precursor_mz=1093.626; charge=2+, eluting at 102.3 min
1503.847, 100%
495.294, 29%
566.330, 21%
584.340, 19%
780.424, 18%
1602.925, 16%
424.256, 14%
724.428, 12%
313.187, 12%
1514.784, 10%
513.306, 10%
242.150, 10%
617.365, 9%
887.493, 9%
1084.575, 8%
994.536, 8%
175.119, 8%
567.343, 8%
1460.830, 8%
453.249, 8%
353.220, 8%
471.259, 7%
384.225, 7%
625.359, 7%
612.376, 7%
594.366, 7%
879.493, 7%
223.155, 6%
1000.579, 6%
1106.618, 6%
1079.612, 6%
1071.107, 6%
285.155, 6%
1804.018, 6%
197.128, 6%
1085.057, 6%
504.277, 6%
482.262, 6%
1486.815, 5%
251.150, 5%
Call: AVAAASLVPVVESLVYLQTQK
Match confidence: 99%
Lower-ranked matches: none found
Modifications: none; Elemental formula: C100H168N24O30; Calculated mass: 2185.2358 Da; Matched intensity: 57%; Bonds covered: 11 of 20; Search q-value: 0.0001; From protein: TATA-binding protein-associated factor 172 (BTAF1, O14981); Location: 448-468; Taxon: Homo sapiens; Measured neutral mass: 2185.237 Da
Peak labels:
1503.847, 100% [y13]
495.294, 29% [?]
566.330, 21% [b7-H2O]
584.340, 19% [b7]
780.424, 18% [y6]
1602.925, 16% [y14]
424.256, 14% [?]
724.428, 12% [?]
313.187, 12% [b4]
1514.784, 10% [?]
513.306, 10% [?]
242.150, 10% [b3]
617.365, 9% [y5]
887.493, 9% [?]
1084.575, 8% [?]
994.536, 8% [?]
175.119, 8% [?]
567.343, 8% [?]
1460.830, 8% [?]
453.249, 8% [b6-H2O]
353.220, 8% [?]
471.259, 7% [b6]
384.225, 7% [b5]
625.359, 7% [int PVVESL]
612.376, 7% [?]
594.366, 7% [?]
879.493, 7% [y7]
223.155, 6% [?]
1000.579, 6% [?]
1106.618, 6% [?]
1079.612, 6% [y9]
1071.107, 6% [?]
285.155, 6% [?]
1804.018, 6% [?]
197.128, 6% [int VP]
1085.057, 6% [?]
504.277, 6% [y4]
482.262, 6% [?]
1486.815, 5% [y13-NH3]
251.150, 5% [?]

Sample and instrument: Biological source: Homo sapiens. Recorded for this sample: material: cells; extract: anti-Flag immunoprecipitation. The digestion used trypsin. The instrument in this experiment was Q Exactive HF; ions were fragmented by HCD.